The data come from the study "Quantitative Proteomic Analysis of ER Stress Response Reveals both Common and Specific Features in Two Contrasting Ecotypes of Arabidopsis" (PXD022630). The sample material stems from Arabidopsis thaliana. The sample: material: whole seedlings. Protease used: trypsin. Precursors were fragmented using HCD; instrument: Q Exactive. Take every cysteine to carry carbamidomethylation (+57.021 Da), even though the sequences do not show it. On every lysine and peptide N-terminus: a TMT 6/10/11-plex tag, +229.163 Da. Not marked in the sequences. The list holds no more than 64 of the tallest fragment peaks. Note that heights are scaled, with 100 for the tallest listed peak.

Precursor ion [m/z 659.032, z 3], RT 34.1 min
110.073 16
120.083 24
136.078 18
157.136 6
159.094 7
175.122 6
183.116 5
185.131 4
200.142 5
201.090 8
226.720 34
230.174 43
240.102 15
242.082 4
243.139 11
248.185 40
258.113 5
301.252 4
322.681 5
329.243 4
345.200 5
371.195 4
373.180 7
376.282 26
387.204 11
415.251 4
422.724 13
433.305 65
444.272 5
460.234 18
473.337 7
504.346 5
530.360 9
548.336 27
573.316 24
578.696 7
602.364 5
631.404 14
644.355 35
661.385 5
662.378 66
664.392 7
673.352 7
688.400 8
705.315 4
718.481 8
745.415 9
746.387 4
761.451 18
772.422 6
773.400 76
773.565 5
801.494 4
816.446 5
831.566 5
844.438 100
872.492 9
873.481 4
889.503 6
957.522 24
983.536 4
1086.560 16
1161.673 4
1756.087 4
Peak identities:
157.136: int. LA-CO
185.131: int. LA
201.090: int. AE
230.174: tag ion
240.102: int. EQ-H2O
243.139: int. LE
258.113: int. EQ
322.681: y(4)-H2O(2+)
345.200: b(1)
371.195: int. LEQ
376.282: y(1)
433.305: y(2)
460.234: b(2)
548.336: y(3)
573.316: b(3)
644.355: b(4)
662.378: y(4)
745.415: a(5)
761.451: y(5)
773.400: b(5)
816.446: a(6)
844.438: b(6)
872.492: y(6)-NH3
873.481: y(6)-NH3+i
889.503: y(6)
957.522: b(7)
1086.560: b(8)
First choice: DDLAEALEQVNDGK (0.99)
Modifications: only the fixed ones
Formula: C78[13C]8H141N19[15N]2O31
Monoisotopic mass: 1974.0311 Da
Cleavages seen: 13 of 13
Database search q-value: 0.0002
Neutral mass: 1974.074 Da
Stretches of unproven order: none